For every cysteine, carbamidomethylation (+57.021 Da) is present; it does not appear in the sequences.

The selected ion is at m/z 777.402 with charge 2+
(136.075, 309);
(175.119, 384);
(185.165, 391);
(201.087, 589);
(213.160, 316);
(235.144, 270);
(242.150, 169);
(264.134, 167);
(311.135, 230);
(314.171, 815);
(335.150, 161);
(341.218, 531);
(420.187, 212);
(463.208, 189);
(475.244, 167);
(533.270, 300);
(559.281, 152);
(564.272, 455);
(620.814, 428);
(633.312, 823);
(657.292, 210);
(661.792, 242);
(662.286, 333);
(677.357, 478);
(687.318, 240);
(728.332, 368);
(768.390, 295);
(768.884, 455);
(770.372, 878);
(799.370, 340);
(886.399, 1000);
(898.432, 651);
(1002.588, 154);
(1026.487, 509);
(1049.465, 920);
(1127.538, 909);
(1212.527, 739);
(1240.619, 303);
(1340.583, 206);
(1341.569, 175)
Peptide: AELLTQQHGLQCR (90%)
Modifications: only the fixed ones | Formula: C64H108N22O21S | Matched intensity: 52% | Protein's organism: Homo sapiens | Neutral mass: 1552.789 Da
Peak assignments:
175.119,y1
201.087,b2
242.150,int. LQ
314.171,b3
335.150,y2
463.208,y3
564.272,y9^2+
620.814,y10^2+
633.312,y5
677.357,y11^2+
768.390,p-H2O^2+
768.884,p-NH3^2+
770.372,y6
898.432,y7
1026.487,y8
1127.538,y9
1240.619,y10
Probable co-eluting peptide: VLQYYSAATEHDR, 2+, precursor 776.87. Ions: b2 213.160, b3 341.218, y5 657.292, y6 728.332, y7 799.370, y8 886.399, y9 1049.465, y10 1212.527, y11 1340.583

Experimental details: Material from Homo sapiens was analysed. Sample details: run type: fraction series; strain: Hep3B; material: cells; health: hepatocellular carcinoma; method: Q Exactive, data-dependent LC-MS/MS; fraction: fraction 4. Method used for fragmentation: HCD.